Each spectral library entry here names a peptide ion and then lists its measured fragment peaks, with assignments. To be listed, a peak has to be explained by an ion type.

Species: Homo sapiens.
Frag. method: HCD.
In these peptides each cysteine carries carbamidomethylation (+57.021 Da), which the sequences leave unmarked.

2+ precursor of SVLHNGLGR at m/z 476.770
110.072 37 immonium H
158.093 5 y1-NH3
159.113 58 a2
175.119 17 y1
187.108 31 b2
223.155 9 LH-CO internal
251.151 23 LH internal
252.109 8 HN internal
318.665 12 y6-NH3^2
327.178 61 y6^2
383.720 23 y7^2
402.247 31 y4
499.261 23 y5-NH3
516.290 100 y5
653.348 66 y6
766.434 45 y7
Conf.: 0.99

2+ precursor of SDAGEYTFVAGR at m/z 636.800
120.081 17 immonium F
136.076 31 immonium Y
158.093 42 y1-NH3
175.072 13 a2
175.119 51 y1
187.072 30 DA internal
203.067 66 b2
232.141 12 y2
249.125 12 TF internal
256.094 15 b3-H2O
258.109 18 AGE internal
274.104 12 b3
303.179 37 y3
313.116 13 b4-H2O
348.193 12 TFV internal
402.248 19 y4
511.257 12 YTFV internal
549.316 42 y5
650.364 84 y6
813.427 100 y7
942.470 25 y8
999.492 80 y9
1070.530 24 y10
Conf.: 0.99